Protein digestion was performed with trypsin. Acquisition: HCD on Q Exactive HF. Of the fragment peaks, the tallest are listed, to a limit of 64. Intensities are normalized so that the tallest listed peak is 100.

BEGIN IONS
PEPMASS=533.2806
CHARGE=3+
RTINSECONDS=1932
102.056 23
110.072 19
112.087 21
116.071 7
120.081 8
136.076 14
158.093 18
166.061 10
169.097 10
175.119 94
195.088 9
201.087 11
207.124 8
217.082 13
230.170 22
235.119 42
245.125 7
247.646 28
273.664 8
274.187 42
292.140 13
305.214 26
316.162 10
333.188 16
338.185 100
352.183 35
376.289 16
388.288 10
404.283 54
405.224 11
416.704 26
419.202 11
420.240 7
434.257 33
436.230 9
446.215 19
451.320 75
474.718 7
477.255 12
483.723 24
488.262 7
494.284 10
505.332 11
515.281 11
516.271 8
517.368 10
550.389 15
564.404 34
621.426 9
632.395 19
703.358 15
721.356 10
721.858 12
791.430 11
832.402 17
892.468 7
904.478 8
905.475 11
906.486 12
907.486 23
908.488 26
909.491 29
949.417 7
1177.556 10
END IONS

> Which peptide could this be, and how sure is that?
[TMTpro]-VLDENNDYRR
Confidence: firm, 98%

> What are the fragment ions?
175.119	y1
494.284	y3
247.646	y3++
419.202	y6++
483.723	y7++
404.283	b1
517.368	b2
632.395	b3
158.093	y1-NH3
477.255	y3-NH3
949.417	y7-NH3
474.718	y7-H2O++
703.358	b9-H2O++
376.289	a1
102.056	immonium E
112.087	immonium R-NH3
136.076	immonium Y
305.214	whole tag